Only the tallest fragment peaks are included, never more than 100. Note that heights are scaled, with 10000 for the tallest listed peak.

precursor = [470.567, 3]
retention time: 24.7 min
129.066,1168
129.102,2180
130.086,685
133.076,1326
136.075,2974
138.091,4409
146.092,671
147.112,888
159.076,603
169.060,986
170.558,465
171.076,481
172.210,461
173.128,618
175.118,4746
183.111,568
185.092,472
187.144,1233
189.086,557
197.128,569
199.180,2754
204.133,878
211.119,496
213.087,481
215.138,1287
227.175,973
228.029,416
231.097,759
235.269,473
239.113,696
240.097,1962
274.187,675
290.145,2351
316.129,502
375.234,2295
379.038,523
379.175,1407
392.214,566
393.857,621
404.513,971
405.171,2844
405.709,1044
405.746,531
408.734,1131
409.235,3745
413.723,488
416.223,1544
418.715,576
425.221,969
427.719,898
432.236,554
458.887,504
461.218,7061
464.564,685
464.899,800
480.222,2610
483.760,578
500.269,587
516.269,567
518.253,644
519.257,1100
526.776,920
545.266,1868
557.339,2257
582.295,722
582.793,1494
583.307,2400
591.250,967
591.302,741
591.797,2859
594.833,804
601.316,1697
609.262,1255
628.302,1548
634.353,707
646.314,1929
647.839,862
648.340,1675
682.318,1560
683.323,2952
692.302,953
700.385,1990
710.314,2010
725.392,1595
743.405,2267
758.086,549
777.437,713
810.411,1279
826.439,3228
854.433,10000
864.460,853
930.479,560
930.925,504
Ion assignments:
175.118	y1
379.175	y3
480.222	y4
609.262	y5
710.314	y6
500.269	b4
601.316	b5
700.385	b6
930.479	b8
516.269	b9(2+)
416.223	y4-CH4SO
545.266	y5-CH4SO
591.250	y5-H2O
646.314	y6-CH4SO
692.302	y6-H2O
185.092	b3-H2O(2+)
583.307	b5-H2O
392.214	b7-H2O(2+)
464.564	parent-H2O(3+)
464.899	parent-NH3(3+)
Assignment: KEELTVTETGM[Oxidation]R
Conf.: 0.99
Calculated monoisotopic mass: 1408.6868 Da
Cleavages seen: 7 of 11
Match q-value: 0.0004
Organism: Nitrososphaera viennensis
Measured neutral mass: 1408.679 Da

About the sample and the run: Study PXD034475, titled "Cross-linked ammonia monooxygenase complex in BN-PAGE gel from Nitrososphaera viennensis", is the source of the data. Sample: Nitrososphaera viennensis EN76. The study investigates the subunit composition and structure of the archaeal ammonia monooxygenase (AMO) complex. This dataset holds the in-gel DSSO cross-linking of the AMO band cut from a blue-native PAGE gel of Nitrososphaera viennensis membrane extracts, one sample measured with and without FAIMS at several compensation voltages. Membranes from ultracentrifugation, DDM extraction, BN-PAGE; AMO band cut and cross-linked in-gel with DSSO, trypsin digestion; nano-LC (UltiMate 3000 RSLC) on Q Exactive HF-X, with or without FAIMS at CV -40/-55/-70 V. Conditions of this sample: strain: EN76; material: membrane protein complex (ammonia monooxygenase band); treatment: DSSO cross-linking; medium: freshwater medium with ammonium chloride and pyruvate, continuous culture; extract: DDM membrane extract, BN-PAGE band 7. Proteolysis: trypsin. The peptide ions were fragmented by HCD.